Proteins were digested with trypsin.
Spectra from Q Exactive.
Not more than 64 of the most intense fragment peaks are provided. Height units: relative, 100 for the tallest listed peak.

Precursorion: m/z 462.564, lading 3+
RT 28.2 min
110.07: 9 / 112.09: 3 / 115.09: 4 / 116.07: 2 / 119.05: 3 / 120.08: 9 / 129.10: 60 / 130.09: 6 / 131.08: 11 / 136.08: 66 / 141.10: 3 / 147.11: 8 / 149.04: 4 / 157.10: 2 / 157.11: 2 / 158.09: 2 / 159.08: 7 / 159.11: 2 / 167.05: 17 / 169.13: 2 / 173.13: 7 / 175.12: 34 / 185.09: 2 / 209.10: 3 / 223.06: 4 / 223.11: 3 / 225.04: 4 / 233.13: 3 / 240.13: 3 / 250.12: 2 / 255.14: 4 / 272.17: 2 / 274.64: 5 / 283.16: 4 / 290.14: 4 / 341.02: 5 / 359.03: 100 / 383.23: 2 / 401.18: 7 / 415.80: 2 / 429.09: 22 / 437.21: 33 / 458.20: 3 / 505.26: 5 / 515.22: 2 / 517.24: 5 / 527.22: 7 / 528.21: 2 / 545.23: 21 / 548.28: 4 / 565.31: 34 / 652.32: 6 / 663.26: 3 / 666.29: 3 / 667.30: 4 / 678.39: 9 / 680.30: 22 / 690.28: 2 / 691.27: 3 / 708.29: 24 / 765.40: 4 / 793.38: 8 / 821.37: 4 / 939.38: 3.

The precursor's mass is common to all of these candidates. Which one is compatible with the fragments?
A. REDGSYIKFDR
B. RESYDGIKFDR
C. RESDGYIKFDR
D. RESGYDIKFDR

A, peptide REDGSYIKFDR. The b and y ion matches total 11 for A, 8 for B, 9 for C and 8 for D.

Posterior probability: 99%
Fragment matches:
ion	m/z
imm(R-17)	112.09
imm(F)	120.08
imm(Y)	136.08
y1-18	157.11
y1-17	158.09
y1	175.12
y4-17^2+	274.64
y4^2+	283.16
y2	290.14
b3	401.18
y3	437.21
b4	458.20
a5	517.24
b5-18	527.22
b5	545.23
y4-17	548.28
y4	565.31
y5	678.39
a6	680.30
b6-18	690.28
b6-17	691.27
b6	708.29
a7	793.38
b7	821.37